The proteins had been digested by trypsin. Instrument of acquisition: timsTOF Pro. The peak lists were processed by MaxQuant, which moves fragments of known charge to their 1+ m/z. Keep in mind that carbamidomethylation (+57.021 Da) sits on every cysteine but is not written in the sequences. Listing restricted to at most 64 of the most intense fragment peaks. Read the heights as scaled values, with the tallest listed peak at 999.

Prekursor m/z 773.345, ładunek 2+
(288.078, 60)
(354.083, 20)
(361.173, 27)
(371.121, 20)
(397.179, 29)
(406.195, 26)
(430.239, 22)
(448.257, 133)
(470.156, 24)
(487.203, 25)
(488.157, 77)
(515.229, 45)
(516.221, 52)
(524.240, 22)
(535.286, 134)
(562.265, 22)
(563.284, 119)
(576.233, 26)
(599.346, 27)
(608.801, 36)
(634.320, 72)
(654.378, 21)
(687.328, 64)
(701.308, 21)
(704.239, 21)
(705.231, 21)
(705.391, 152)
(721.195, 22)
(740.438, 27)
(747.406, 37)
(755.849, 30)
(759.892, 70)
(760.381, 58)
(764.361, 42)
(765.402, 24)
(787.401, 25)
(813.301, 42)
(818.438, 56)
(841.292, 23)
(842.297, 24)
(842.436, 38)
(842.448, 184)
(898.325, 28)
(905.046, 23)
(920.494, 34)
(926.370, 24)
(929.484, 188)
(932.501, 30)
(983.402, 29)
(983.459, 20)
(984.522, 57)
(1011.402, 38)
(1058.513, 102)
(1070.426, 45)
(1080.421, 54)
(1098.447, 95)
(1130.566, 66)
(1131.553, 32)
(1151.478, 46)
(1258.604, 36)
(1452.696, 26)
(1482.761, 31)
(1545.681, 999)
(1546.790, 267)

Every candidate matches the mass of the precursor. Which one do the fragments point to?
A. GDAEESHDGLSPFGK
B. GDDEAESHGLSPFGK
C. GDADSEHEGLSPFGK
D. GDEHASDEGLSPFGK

Select B (GDDEAESHGLSPFGK). b and y ions matched to peaks: 8 for A, 15 for B, 8 for C and 8 for D.

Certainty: confident, 99%
Assignments:
448.257,y4
535.286,y5
705.391,y7
842.448,y8
929.484,y9
1058.513,y10
1258.604,y12
687.328,y13^2
288.078,b3
488.157,b5
704.239,b7
841.292,b8
898.325,b9
1011.402,b10
1098.447,b11
470.156,b5-H2O
1080.421,b11-H2O
813.301,a8
983.402,a10
1545.681,parent
842.297,b8 13C